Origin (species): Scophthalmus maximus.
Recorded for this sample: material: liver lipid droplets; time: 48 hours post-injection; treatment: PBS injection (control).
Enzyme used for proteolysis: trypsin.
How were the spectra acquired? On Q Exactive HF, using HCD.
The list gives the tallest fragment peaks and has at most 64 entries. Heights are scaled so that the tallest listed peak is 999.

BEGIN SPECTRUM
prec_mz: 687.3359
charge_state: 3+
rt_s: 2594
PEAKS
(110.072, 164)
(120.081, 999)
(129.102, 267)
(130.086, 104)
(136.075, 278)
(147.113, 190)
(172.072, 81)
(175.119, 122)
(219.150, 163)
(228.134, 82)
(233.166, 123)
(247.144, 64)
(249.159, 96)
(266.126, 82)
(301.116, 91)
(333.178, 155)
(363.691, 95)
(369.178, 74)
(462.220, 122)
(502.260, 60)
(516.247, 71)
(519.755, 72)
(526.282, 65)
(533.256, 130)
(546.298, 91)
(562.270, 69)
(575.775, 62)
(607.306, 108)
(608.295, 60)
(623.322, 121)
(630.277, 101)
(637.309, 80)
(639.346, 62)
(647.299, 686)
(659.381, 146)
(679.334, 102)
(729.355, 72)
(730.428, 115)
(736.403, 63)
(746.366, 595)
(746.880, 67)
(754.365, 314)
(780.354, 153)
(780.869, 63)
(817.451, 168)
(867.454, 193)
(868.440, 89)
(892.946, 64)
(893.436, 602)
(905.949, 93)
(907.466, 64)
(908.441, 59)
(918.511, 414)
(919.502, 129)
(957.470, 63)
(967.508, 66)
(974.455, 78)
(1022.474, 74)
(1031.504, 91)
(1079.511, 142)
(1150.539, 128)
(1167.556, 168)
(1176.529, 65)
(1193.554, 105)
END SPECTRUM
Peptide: MPHQLFINGEFVNAEGEK
Posterior probability: 99%
Other possibilities: -
Mods: none | Molecular formula: C92H138N24O28S | Calculated mass: 2058.9833 Da | Error: +1.2 ppm | Intensity explained: 64% | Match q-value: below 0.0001 | Precursor neutral mass: 2058.986 Da | Stretches of unproven order: M1-L5, G16-E17
Annotation:
imm H: 110.072
imm F: 120.081
y1-H2O: 129.102
y1-NH3: 130.086
y1: 147.113
internal NG: 172.072
internal FV-CO: 219.150
internal IN: 228.134
internal FV: 247.144
internal HQ: 266.126
internal NGE: 301.116
y3: 333.178
b6-NH3++: 369.178
y4: 462.220
b9++: 519.755
y5: 533.256
b10-NH3++: 575.775
b5: 607.306
y6-NH3: 630.277
y6: 647.299
y7-NH3: 729.355
y7: 746.366
b6: 754.365
b7: 867.454
y8: 893.436
y9: 1022.474
y10: 1079.511
b10-NH3: 1150.539
b10: 1167.556
y11-NH3: 1176.529
y11: 1193.554